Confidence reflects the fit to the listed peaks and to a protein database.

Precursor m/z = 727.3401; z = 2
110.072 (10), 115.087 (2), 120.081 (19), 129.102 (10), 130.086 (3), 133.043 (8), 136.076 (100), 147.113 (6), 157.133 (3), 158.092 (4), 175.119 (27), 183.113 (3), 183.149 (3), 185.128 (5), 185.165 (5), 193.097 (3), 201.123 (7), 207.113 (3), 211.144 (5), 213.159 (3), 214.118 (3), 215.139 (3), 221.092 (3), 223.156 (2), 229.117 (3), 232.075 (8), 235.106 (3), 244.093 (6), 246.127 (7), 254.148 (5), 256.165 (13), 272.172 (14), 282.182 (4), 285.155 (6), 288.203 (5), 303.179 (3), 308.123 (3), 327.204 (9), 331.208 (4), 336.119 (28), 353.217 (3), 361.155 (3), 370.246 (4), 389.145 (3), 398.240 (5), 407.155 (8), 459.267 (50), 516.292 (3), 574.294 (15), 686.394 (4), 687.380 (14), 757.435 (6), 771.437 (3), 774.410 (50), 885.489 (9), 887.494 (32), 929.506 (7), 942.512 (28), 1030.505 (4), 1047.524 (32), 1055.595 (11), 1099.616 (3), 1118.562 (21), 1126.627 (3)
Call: DGYAC[Carbamidomethyl]LSIDGAGVR
Est. probability: 0.99
Chemical formula: C60H96N18O22S
Calculated monoisotopic mass: 1452.6667 Da
Precursor error: -0.7 ppm
Share of listed intensity explained: 66%
Cleavages seen: 9 of 13
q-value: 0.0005
Neutral mass: 1452.666 Da
Marked peaks:
110.072 10 unassigned
115.087 2 unassigned
120.081 19 unassigned
129.102 10 unassigned
130.086 3 unassigned
133.043 8 immonium C(cam)
136.076 100 immonium Y
147.113 6 unassigned
157.133 3 unassigned
158.092 4 y1-17
175.119 27 y1
183.113 3 int. LS-18
183.149 3 unassigned
185.128 5 unassigned
185.165 5 unassigned
193.097 3 int. GY-28
201.123 7 int. LS
207.113 3 int. YA-28
211.144 5 unassigned
213.159 3 unassigned
214.118 3 unassigned
215.139 3 unassigned
221.092 3 int. GY
223.156 2 unassigned
229.117 3 int. ID
232.075 8 int. AC[Carbamidomethyl]
235.106 3 int. YA
244.093 6 int. DGA
246.127 7 unassigned
254.148 5 unassigned
256.165 13 unassigned
272.172 14 unassigned
282.182 4 unassigned
285.155 6 int. GAGV
288.203 5 unassigned
303.179 3 unassigned
308.123 3 a3
327.204 9 unassigned
331.208 4 y3
336.119 28 b3
353.217 3 unassigned
361.155 3 int. C[Carbamidomethyl]LS
370.246 4 unassigned
389.145 3 b4-18
398.240 5 unassigned
407.155 8 b4
459.267 50 y5
516.292 3 unassigned
574.294 15 y6
686.394 4 unassigned
687.380 14 y7
757.435 6 unassigned
771.437 3 unassigned
774.410 50 y8
885.489 9 unassigned
887.494 32 y9
929.506 7 unassigned
942.512 28 unassigned
1030.505 4 y10-17
1047.524 32 y10
1055.595 11 unassigned
1099.616 3 unassigned
1118.562 21 y11
1126.627 3 unassigned

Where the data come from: The study's record names Spodoptera frugiperda and Trichoplusia ni. Recorded for this sample: strain: Sf21; material: cells; extract: tryptic peptides, high pH reversed-phase prefractionated; method: MaxQuant Andromeda peak list, HCD FTMS. Peptides were generated by digestion with trypsin. Peaks come from MaxQuant's processed lists, in which most multiply charged fragments are given as 1+.